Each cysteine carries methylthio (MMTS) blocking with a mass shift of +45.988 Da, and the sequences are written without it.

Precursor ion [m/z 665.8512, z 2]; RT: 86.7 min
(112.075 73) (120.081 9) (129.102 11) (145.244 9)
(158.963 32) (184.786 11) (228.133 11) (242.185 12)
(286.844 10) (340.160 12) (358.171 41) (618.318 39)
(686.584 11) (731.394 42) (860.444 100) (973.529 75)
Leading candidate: KLNDEKDNNLK
Reliability: 0.90
Also possible: none
Calculated monoisotopic mass: 1329.6888 Da
Precursor mass error: -0.7 ppm
Organism: Saccharomyces cerevisiae
Identified fragments: y1-H2O 129.102, b2 242.185, internal-KDN 358.171, y6 731.394, y7 860.444

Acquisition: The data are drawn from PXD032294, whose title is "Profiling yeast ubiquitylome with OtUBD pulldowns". Species sampled: Saccharomyces cerevisiae. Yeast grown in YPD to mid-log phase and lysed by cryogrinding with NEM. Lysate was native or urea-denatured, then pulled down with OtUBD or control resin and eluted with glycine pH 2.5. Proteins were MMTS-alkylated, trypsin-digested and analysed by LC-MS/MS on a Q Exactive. Recorded for this sample: material: whole cell lysate, affinity pulldown eluate; medium: YPD; time: mid-exponential phase. Proteolysis was carried out with trypsin. MS used: Q Exactive.